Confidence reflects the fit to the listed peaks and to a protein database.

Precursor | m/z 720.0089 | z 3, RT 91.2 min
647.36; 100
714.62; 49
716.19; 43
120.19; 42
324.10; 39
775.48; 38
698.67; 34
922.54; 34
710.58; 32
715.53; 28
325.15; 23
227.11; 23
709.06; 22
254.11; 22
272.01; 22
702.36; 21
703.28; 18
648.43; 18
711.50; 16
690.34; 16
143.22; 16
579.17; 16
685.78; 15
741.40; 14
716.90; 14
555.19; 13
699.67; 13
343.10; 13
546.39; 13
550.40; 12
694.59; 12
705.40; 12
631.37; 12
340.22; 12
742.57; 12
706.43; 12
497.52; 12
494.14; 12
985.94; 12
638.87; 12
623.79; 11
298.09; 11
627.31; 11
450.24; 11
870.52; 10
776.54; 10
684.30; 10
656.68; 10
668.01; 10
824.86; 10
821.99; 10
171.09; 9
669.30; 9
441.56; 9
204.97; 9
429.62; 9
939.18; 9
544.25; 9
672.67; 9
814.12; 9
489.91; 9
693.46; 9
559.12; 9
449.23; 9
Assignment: GLTAPEATFSTC(cam)FGAPFMPR
Conf.: good, 90%
Alternatives: none found
Modifications: carbamidomethylation on C12 | Calculated monoisotopic mass: 2157.0023 Da | Intensity explained: 35% | Bonds covered: 7 of 19 | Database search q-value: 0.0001 | Source protein: Phosphoenolpyruvate carboxykinase (ATP) (pckA, A9W382) | Position in protein: 388-407 | Protein's organism: Methylorubrum extorquens
Identified fragments:
647.36; 100 "y5"
714.62; 49 "?"
716.19; 43 "?"
120.19; 42 "imm. F"
324.10; 39 "y5 2+"
775.48; 38 "y7"
698.67; 34 "?"
922.54; 34 "y8"
710.58; 32 "?"
715.53; 28 "?"
325.15; 23 "?"
227.11; 23 "?"
709.06; 22 "?"
254.11; 22 "b3-H2O or y2-H2O"
272.01; 22 "y2 or b3"
702.36; 21 "?"
703.28; 18 "?"
648.43; 18 "y5 13C"
711.50; 16 "?"
690.34; 16 "?"
143.22; 16 "a2"
579.17; 16 "?"
685.78; 15 "?"
741.40; 14 "b8"
716.90; 14 "?"
555.19; 13 "?"
699.67; 13 "?"
343.10; 13 "b4"
546.39; 13 "?"
550.40; 12 "y4"
694.59; 12 "?"
705.40; 12 "?"
631.37; 12 "?"
340.22; 12 "?"
742.57; 12 "?"
706.43; 12 "?"
497.52; 12 "?"
494.14; 12 "?"
985.94; 12 "?"
638.87; 12 "?"
623.79; 11 "?"
298.09; 11 "?"
627.31; 11 "?"
450.24; 11 "?"
870.52; 10 "b9-H2O"
776.54; 10 "y7 13C"
684.30; 10 "?"
656.68; 10 "?"
668.01; 10 "?"
824.86; 10 "?"
821.99; 10 "?"
171.09; 9 "b2"
669.30; 9 "?"
441.56; 9 "?"
204.97; 9 "?"
429.62; 9 "?"
939.18; 9 "?"
544.25; 9 "?"
672.67; 9 "?"
814.12; 9 "?"
489.91; 9 "?"
693.46; 9 "?"
559.12; 9 "?"
449.23; 9 "?"

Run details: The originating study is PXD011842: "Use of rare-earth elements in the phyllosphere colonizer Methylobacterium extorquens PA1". Sample species: Methylorubrum extorquens PA1. Sample details: strain: PA1; material: bacterial cells; setting: in planta (Arabidopsis thaliana phyllosphere). The proteins were cleaved with trypsin. Precursors were fragmented using HCD; instrument: Orbitrap Fusion. MS2 resolution: low (0.5 m/z tolerance).